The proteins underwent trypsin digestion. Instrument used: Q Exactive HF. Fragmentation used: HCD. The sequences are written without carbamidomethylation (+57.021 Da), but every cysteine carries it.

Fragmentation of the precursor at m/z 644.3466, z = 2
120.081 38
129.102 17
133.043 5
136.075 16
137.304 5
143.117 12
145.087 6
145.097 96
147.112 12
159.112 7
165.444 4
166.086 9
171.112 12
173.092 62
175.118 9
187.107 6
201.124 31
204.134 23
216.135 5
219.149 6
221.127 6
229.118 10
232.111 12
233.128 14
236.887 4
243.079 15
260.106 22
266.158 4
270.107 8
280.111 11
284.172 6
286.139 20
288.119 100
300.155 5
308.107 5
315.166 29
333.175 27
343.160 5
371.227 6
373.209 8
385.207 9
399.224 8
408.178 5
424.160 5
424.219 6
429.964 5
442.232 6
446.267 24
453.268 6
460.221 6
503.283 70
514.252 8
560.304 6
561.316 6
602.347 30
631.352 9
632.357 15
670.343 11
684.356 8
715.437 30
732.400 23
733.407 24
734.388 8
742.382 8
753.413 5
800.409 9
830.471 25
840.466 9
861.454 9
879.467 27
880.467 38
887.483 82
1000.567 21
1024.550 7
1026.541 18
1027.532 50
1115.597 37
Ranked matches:
#1 TADLGDLVGIEGK	0.90
Elemental formula: C55H94N14O21
Monoisotopic mass: 1286.6718 Da
Error: +5.3 ppm
Share of listed intensity explained: 59%
Cleavages seen: 11 of 12
Annotation: b3 at 288.119, a2 at 145.097, y9 at 887.483, y5 at 503.283, b2 at 173.092, y11 at 1115.597, int(DL-CO) at 201.124, y7 at 715.437, y6 at 602.347, y3-H2O at 315.166, y3 at 333.175, y8 at 830.471, y4 at 446.267, y2 at 204.134, y10 at 1000.567, int(DLG) at 286.139, y1-H2O at 129.102, y1 at 147.112, int(LG-CO) at 143.117, int(LG) at 171.112, int(DL) at 229.118, int(GDLV) at 385.207, int(LGDL) at 399.224, b3-H2O at 270.107, y2-NH3 at 187.107, int(ADL) at 300.155